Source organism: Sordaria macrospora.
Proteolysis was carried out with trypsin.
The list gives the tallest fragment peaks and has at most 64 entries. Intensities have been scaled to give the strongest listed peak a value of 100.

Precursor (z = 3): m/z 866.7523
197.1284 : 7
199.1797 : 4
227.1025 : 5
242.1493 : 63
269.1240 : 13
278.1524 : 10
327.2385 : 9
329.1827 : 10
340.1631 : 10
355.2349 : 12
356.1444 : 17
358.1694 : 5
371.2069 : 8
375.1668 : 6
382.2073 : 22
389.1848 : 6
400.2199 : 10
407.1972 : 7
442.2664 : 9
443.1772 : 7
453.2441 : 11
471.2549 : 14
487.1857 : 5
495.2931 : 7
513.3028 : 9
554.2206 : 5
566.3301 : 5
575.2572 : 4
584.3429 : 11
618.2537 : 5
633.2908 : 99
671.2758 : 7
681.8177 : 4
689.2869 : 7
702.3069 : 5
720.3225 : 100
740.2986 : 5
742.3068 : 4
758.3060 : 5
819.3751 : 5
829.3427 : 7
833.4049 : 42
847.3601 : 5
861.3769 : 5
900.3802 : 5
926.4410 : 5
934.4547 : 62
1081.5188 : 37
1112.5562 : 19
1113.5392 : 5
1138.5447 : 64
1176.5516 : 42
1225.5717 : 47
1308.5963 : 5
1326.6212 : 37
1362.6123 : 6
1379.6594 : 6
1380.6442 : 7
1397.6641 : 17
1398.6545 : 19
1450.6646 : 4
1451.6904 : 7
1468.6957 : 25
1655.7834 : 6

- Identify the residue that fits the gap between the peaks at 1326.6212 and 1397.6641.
  Observed difference: 71.0429. Matching residue: alanine (A). Residue mass: 71.0371.

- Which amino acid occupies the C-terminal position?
  K, that is, lysine.

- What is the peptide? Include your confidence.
  GAIISAAGDSTWAATSGFTLSPEEMK
Estimated confidence: very strong

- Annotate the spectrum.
  278.1524  y2
407.1972  y3
633.2908  y5
720.3225  y6
833.4049  y7
934.4547  y8
1081.5188  y9
1138.5447  y10
1225.5717  y11
1326.6212  y12
1397.6641  y13
1468.6957  y14
242.1493  b3
355.2349  b4
442.2664  b5
513.3028  b6
584.3429  b7
389.1848  y3-H2O
702.3069  y6-H2O
1308.5963  y12-H2O
1379.6594  y13-H2O
1380.6442  y13-NH3
819.3751  y15-NH3++
495.2931  b6-H2O
566.3301  b7-H2O
327.2385  a4
227.1025  internal PE
356.1444  internal PEE
375.1668  internal STW
443.1772  internal SPEE
487.1857  internal PEEM